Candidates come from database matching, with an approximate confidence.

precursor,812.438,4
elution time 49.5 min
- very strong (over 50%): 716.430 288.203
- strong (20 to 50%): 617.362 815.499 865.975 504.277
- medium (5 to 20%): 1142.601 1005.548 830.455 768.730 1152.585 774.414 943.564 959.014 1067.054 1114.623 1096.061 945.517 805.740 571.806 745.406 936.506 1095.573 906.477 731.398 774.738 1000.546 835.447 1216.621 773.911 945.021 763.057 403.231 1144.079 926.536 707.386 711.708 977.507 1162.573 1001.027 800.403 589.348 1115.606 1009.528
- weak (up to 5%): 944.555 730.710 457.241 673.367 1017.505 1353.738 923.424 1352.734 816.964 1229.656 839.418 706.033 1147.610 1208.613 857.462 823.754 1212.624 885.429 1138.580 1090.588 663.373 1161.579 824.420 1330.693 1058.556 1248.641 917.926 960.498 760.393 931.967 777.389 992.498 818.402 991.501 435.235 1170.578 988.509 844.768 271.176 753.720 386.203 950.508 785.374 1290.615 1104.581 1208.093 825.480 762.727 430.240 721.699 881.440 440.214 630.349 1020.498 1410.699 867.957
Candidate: TGLNALHQAVHPIHGLAWTDGNQVVLTDLR
Estimated confidence: 0.99
Runners-up: none close
PTMs: none
Elemental formula: C144H228N44O42
Monoisotopic mass: 3245.7058 Da
Protein's organism: Homo sapiens
Observed mass: 3245.723 Da
Peak annotations: 271.176: y2-NH3; 288.203: y2; 386.203: b4; 403.231: y3; 440.214: b5-NH3; 457.241: b5; 504.277: y4; 571.806: b11(2+); 589.348: PIHGLA internal; 617.362: y5; 673.367: b19(3+); 707.386: b7; 711.708: b20(3+); 716.430: y6; 730.710: b21(3+); 745.406: b14(2+); 768.730: b22(3+); 773.911: b15(2+); 774.414: b15(2+) M+1; 815.499: y7; 830.455: b16(2+); 835.447: b8; 857.462: b17-NH3(2+); 865.975: b17(2+); 906.477: b9; 926.536: y8-NH3; 943.564: y8; 950.508: b18-NH3(2+); 959.014: b18(2+); 988.509: b10-NH3; 1000.546: b19-H2O(2+); 1001.027: b19-NH3(2+); 1005.548: b10; 1009.528: b19(2+); 1058.556: b20-NH3(2+); 1067.054: b20(2+); 1095.573: b21(2+); 1114.623: y10; 1142.601: b11; 1144.079: b22-NH3(2+); 1152.585: b22(2+); 1208.093: b23-NH3(2+); 1212.624: y11-NH3; 1216.621: b23(2+); 1229.656: y11; 1330.693: y12; 1352.734: b13; 1353.738: b13 M+1

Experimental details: Sample origin: Homo sapiens. Experimental condition: strain: HEK293T; material: cells; treatment: paclitaxel (mitotic arrest); time: mitosis; medium: DMEM with 10% fetal bovine serum; extract: anti-FLAG immunoprecipitation, in-gel digest. The proteins were cleaved with trypsin. Note that the data were acquired on Q Exactive HF with HCD fragmentation.